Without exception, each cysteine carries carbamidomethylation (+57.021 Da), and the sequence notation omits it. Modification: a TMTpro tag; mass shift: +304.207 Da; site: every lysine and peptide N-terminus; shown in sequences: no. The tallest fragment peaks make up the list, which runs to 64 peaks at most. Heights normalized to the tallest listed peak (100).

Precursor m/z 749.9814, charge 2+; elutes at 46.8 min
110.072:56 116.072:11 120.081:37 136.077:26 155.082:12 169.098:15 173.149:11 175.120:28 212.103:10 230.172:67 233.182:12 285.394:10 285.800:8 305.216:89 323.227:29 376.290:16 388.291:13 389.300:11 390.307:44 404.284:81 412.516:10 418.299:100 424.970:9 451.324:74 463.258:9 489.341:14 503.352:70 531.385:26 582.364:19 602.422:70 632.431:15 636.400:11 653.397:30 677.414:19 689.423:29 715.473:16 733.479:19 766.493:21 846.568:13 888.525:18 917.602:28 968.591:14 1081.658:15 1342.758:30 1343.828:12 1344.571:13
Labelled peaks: 451.32: y1 +K | 582.36: y2 +M | 653.40: y3 +A | 766.49: y4 +L | 968.59: y6 +TT | 1081.66: y7 +I | 418.30: b1 +I | 531.39: b2 +I | 632.43: b3 +T | 733.48: b4 +T | 846.57: b5 +L | 917.60: b6 +A | 715.47: b4-18 | 390.31: a1 | 305.22: intact tag
Candidate: IITTLAMK [99%]
PTMs: only the fixed ones | Elemental formula: C56[13C]14H125N11[15N]4O17S | Theoretical neutral mass: 1497.9450 Da | Mass error: +2.2 ppm | Matched intensity: 41% | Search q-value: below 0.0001 | Organism: Mus musculus

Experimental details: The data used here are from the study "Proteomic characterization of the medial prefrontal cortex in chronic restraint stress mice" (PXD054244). Organism of origin: Mus musculus. The sample: material: medial prefrontal cortex. Proteolysis was carried out with trypsin. The spectra were recorded on Orbitrap Fusion Lumos.